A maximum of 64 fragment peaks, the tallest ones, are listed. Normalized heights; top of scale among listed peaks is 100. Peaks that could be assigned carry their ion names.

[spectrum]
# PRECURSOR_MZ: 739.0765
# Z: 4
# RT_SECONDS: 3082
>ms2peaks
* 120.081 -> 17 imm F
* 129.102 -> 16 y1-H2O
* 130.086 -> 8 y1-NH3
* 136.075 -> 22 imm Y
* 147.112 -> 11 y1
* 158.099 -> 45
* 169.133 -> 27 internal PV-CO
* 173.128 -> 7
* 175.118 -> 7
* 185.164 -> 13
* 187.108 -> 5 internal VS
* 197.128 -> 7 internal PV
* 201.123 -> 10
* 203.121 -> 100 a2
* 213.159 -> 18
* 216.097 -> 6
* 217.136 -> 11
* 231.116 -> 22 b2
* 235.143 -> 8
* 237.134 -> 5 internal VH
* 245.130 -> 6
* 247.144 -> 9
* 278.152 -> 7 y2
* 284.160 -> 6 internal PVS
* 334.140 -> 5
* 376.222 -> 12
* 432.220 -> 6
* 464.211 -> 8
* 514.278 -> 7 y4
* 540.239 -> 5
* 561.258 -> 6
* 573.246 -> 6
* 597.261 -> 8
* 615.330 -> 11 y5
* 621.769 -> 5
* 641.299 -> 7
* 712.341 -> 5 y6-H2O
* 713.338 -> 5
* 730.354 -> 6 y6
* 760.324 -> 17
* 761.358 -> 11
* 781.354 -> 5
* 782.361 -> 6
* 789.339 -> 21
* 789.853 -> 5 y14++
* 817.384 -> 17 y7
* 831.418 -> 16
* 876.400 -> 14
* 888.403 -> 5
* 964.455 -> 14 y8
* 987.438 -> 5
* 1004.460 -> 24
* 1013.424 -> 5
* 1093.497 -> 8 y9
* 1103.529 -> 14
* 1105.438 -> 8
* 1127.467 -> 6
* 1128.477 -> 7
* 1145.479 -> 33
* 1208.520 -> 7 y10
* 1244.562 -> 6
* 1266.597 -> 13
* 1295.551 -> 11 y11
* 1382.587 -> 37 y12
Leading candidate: MVSSEGVHYPSSNPVSSDEFSDTHVMK (99%)
Chemical formula: C125H189N33O46S2
Theoretical neutral mass: 2952.2906 Da
Precursor mass error: -4.6 ppm
Intensity explained: 47%
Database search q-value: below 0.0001
Protein's organism: Mus musculus
Order not fixed by the main ion series: M1-V2, S3-N13, P14-V15, H24-V25

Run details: Source organism: Mus musculus. The sample: material: male germ cells; fraction: fraction 1. The enzyme used for digestion was trypsin. Spectra were recorded on Q Exactive HF using HCD fragmentation.